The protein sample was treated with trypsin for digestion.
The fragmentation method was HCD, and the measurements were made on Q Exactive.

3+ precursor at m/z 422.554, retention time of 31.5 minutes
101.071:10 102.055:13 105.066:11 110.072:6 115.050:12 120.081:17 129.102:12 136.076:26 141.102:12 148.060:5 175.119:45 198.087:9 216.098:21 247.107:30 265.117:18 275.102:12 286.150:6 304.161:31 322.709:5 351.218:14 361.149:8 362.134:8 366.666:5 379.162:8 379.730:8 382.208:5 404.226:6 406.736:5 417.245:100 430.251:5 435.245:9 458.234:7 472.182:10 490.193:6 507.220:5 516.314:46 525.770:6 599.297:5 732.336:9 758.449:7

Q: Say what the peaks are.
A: [(101.071, "imm. Q"), (102.055, "a1"), (136.076, "imm. Y"), (175.119, "y1"), (198.087, "int(SQ-H2O)"), (216.098, "int(SQ)"), (265.117, "a2"), (275.102, "b2-H2O"), (286.150, "y2-H2O"), (304.161, "y2"), (361.149, "int(YSQ-H2O)"), (362.134, "b3-H2O"), (366.666, "b5-H2O++"), (379.162, "int(YSQ)"), (379.730, "y5++"), (417.245, "y3"), (435.245, "y6-NH3++"), (458.234, "int(SQK(+114.04))"), (490.193, "b4-H2O"), (516.314, "y4"), (732.336, "b5-H2O"), (758.449, "y5")]

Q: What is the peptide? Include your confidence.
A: EYSQK(+114.04)VLER
How sure: 0.99